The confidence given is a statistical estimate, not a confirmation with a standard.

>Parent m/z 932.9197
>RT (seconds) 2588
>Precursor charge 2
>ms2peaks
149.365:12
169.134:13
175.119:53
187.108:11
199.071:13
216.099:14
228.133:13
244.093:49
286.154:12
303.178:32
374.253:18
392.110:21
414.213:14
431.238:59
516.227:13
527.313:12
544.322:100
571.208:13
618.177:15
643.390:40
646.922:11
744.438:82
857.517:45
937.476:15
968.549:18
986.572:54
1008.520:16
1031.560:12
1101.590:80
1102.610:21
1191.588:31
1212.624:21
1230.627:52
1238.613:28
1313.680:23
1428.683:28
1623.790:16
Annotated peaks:
* 175.12 = y1
* 303.18 = y2
* 431.24 = y3
* 544.32 = y4
* 643.39 = y5
* 744.44 = y6
* 857.52 = y7
* 986.57 = y8
* 1101.59 = y9
* 1230.63 = y10
* 244.09 = b3
* 286.15 = y2-NH3
* 414.21 = y3-NH3
* 968.55 = y8-H2O
* 1212.62 = y10-H2O
* 1313.68 = y11-CH4SO
* 618.18 = b6-NH3
* 216.10 = a3
* 392.11 = int(EDM[+15.9949])
Candidate: GAN[+0.9840]EDM[+15.9949]EN[+0.9840]ELTVLQQR - fairly high, 95%
Modified residues: deamidation on N3, oxidation on M6 and deamidation on N8
Error: +4.9 ppm
Explained intensity: 73%
Bonds covered: 11 of 15
Observed mass: 1863.825 Da

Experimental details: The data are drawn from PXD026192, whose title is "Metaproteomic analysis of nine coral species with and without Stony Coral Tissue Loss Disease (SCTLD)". Sample details: organism: Pseudodiploria clivosa; material: coral nubbin (tissue with skeleton). The peptides come from proteins digested with trypsin. The spectra were recorded on Orbitrap Fusion Lumos.